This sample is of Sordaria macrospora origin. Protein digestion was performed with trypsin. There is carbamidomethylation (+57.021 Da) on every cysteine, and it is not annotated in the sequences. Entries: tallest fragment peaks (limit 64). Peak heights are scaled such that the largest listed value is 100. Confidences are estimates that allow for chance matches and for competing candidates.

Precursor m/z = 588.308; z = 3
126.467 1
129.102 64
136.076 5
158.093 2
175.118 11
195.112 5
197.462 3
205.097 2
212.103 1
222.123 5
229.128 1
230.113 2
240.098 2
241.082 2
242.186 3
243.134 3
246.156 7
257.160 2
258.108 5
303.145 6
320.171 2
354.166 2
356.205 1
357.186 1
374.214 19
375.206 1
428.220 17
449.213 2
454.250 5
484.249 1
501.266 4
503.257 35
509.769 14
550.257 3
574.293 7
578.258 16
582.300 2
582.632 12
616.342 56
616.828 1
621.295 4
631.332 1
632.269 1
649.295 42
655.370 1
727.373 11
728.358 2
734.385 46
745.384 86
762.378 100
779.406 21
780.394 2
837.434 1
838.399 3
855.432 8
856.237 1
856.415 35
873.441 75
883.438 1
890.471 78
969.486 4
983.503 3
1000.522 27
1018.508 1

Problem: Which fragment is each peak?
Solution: 175.118 y1 +R, 246.156 y2 +A, 374.214 y3 +Q, 503.257 y4 +E, 616.342 y5 +L, 745.384 y6 +E, 873.441 y7 +Q, 501.266 y8++ +K, 320.171 b2 +YR, 449.213 b3 +E, 578.258 b4 +E, 649.295 b5 +A, 762.378 b6 +L, 890.471 b7 +K, 509.769 b8++ +Q, 574.293 b9++ +E, 158.093 y1-NH3, 229.128 y2-NH3, 356.205 y3-H2O, 357.186 y3-NH3, 727.373 y6-H2O, 728.358 y6-NH3, 855.432 y7-H2O, 856.415 y7-NH3, 428.220 y7-H2O++, 303.145 b2-NH3, 632.269 b5-NH3, 1000.522 b8-H2O, 621.295 a5, 734.385 a6, 582.300 precursor-H2O+++, 582.632 precursor-NH3+++, 230.113 QE-CO internal, 240.098 QE-H2O internal, 242.186 LK internal, 243.134 EL internal, 257.160 KQ internal, 258.108 QE internal, 136.076 imm Y

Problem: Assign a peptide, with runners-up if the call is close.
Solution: YREEALKQELEQAR, confident

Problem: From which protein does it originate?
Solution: Nucleoprotein TPR/MLP1 domain-containing protein (SMACR_00642, A0A8S8ZY40), residues 180 to 193.

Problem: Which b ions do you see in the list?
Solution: b2, b3, b4, b5, b6, b7, b8 and b9.